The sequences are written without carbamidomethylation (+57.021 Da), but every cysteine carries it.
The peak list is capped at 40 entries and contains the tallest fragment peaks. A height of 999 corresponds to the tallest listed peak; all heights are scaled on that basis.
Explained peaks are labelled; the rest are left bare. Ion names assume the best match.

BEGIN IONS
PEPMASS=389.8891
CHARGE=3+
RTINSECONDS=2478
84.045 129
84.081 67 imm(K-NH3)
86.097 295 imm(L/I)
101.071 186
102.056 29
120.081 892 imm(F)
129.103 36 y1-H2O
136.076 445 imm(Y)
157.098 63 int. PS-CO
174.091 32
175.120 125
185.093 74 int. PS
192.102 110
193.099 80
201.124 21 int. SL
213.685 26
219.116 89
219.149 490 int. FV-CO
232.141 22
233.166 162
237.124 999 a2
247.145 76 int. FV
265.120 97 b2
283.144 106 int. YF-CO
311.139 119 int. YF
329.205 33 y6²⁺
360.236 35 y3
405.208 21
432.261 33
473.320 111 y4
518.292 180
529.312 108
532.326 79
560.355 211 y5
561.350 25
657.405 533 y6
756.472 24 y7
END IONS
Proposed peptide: TYFVPSLGRK
Confidence in the match: 0.99
Mods: none
Formula: C55H86N14O14
Theoretical neutral mass: 1166.6448 Da
Precursor mass error: +0.6 ppm
Intensity explained: 77%
Bonds covered: 6 of 9
Protein match: 50S ribosomal protein L28 (rpmB, A0ACD4B566)
Observed mass: 1166.645 Da
Order not shown by the fragments: T1-Y2, G8-K10

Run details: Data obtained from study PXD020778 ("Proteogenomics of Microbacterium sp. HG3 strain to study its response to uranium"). The sample derives from Microbacterium sp. The sample: strain: HG3. Protease: trypsin. Instrument | Q Exactive HF.